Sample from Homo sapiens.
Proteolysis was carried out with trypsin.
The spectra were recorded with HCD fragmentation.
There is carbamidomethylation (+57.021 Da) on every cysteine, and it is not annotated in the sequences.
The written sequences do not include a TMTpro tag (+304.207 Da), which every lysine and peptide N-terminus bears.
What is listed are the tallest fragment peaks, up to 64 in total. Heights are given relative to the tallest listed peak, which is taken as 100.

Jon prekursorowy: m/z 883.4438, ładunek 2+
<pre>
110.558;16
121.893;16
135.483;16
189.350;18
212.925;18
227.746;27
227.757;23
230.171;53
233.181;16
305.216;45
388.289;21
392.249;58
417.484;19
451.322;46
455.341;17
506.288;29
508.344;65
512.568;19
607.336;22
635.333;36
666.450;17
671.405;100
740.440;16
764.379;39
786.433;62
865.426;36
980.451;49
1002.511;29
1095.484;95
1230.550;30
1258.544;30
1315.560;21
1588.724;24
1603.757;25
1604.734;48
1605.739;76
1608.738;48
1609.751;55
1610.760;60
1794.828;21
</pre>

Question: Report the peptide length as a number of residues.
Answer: 10 residues in total.

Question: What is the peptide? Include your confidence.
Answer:
#1 SNEETDDYGK (almost certain)

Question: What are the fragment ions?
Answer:
671.405,y3
1095.484,b7
508.344,y2
786.433,y4
392.249,b1
980.451,b6
451.322,y1
305.216,tag ion
764.379,b4
865.426,b5
635.333,b3
1230.550,a8
1258.544,b8
506.288,b2
1002.511,y6
607.336,a3
1315.560,b9

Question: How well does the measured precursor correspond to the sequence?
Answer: The theoretical value, m/z 883.4404, yields a relative error of +3.8 ppm.

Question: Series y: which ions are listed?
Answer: y1, y2, y3, y4 and y6.